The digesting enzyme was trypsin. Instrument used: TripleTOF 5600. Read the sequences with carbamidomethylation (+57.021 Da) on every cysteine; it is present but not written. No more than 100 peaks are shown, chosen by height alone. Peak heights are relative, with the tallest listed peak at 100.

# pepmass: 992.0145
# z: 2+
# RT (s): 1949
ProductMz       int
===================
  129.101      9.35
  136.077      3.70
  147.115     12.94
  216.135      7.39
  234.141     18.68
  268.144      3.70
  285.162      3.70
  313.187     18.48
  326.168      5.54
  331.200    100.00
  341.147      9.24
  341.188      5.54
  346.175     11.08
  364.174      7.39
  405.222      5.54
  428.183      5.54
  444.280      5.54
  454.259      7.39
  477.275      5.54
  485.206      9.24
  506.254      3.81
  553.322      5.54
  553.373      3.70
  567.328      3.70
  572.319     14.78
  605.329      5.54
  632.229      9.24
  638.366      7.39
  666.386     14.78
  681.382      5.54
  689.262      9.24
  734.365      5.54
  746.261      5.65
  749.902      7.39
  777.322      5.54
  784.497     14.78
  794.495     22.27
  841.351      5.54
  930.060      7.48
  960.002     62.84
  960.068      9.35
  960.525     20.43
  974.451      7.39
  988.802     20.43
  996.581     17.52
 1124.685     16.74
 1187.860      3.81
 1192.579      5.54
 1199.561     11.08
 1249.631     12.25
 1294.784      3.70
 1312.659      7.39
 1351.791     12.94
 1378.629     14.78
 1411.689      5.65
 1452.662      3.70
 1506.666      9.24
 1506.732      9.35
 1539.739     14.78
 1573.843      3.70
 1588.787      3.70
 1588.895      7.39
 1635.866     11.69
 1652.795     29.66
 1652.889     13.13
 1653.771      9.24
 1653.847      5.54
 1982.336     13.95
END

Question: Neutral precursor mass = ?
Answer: That works out to 1982.014 Da: (m/z − 1.00728) × 2.

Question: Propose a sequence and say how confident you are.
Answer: [Gln->pyro-Glu]-QQTSGM[Oxidation]GGIKPDLVAGIPSK [confident, 99%]

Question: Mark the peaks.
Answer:
147.115,y1
216.135,y2-H2O
234.141,y2
313.187,y3-H2O
331.200,y3
341.147,b3
428.183,b4
444.280,y4
485.206,b5
632.229,b6
689.262,b7
784.497,y8
841.351,b9-H2O
996.581,y10
1124.685,y11
1199.561,b12
1294.784,y13
1351.791,y14
1411.689,b14
1539.739,b16